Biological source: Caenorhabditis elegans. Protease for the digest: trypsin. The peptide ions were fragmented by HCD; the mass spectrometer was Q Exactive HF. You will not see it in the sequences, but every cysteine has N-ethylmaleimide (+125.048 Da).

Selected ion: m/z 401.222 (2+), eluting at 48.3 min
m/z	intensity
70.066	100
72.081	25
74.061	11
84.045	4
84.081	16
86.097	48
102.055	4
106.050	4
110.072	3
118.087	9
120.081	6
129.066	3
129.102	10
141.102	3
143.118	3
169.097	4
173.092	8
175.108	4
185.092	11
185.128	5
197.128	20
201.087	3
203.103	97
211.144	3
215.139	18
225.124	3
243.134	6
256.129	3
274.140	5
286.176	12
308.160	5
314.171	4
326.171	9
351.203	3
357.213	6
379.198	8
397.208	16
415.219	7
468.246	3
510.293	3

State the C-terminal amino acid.
Serine, S.

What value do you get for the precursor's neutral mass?
In daltons, 800.429, from (m/z − 1.00728) × 2.

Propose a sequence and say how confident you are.
EITALAPS
Confidence: near certain

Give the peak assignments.
70.066: immonium P, 74.061: immonium T, 84.045: immonium E-H2O, 86.097: immonium L/I, 102.055: a1, 106.050: y1, 141.102: internal AP-CO, 169.097: internal AP, 173.092: internal TA, 185.092: y2-H2O, 185.128: internal AL, 203.103: y2, 215.139: a2, 225.124: b2-H2O, 243.134: b2, 256.129: y3-H2O, 274.140: y3, 286.176: internal ITA, 326.171: b3-H2O, 357.213: internal TALA, 397.208: b4-H2O, 415.219: b4, 510.293: b5-H2O

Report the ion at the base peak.
The peak at m/z 70.066 belongs to immonium P, i.e. the immonium ion of proline.

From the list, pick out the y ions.
y1, y2 and y3.